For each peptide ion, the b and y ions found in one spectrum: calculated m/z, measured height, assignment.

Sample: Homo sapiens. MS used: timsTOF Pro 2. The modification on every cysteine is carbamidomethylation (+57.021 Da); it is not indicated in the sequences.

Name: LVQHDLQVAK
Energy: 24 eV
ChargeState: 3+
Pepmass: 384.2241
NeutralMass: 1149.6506
m_z: [218.150, 297.156, 317.218, 341.218, 405.727, 469.756, 478.277, 519.291, 558.361, 593.304, 673.388, 706.388, 810.447, 834.447, 938.505]
intensity: [100, 80, 68, 26, 69, 69, 28, 74, 44, 77, 54, 29, 25, 40, 25]
assignment: ["y2", "b5 2+", "y3", "b3", "y7 2+", "y8 2+", "b4", "y9 2+", "y5", "b5", "y6", "b6", "y7", "b7", "y8"]

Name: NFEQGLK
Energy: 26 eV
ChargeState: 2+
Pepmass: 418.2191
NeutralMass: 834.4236
m_z: [260.197, 262.119, 317.218, 391.161, 445.277, 574.320, 721.388]
intensity: [26, 26, 48, 12, 59, 100, 19]
assignment: ["y2", "b2", "y3", "b3", "y4", "y5", "y6"]

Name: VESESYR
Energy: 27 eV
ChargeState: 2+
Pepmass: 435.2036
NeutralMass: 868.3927
m_z: [229.118, 338.182, 425.214, 554.257, 641.289, 770.332]
intensity: [7, 5, 12, 24, 100, 63]
assignment: ["b2", "y2", "y3", "y4", "y5", "y6"]

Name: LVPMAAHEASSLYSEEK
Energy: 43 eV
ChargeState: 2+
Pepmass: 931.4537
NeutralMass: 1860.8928
m_z: [276.155, 441.253, 492.230, 583.327, 655.293, 720.386, 768.377, 849.429, 1013.479, 1142.521, 1350.617]
intensity: [67, 45, 67, 80, 41, 100, 67, 61, 71, 73, 20]
assignment: ["y2", "b4", "y4", "b6", "y5", "b7", "y6", "b8", "y9", "y10", "y12"]

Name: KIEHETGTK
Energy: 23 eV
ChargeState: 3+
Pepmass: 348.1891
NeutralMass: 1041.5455
m_z: [305.182, 319.169, 371.229, 406.230, 457.733, 508.288, 535.272, 672.331, 801.374]
intensity: [52, 100, 17, 14, 51, 15, 34, 70, 31]
assignment: ["y3", "b5 2+", "b3", "y4", "y8 2+", "b4", "y5", "y6", "y7"]

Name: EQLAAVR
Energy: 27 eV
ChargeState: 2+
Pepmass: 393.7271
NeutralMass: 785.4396
m_z: [258.108, 274.187, 416.262, 529.346, 657.404]
intensity: [52, 54, 62, 100, 41]
assignment: ["b2", "y2", "y4", "y5", "y6"]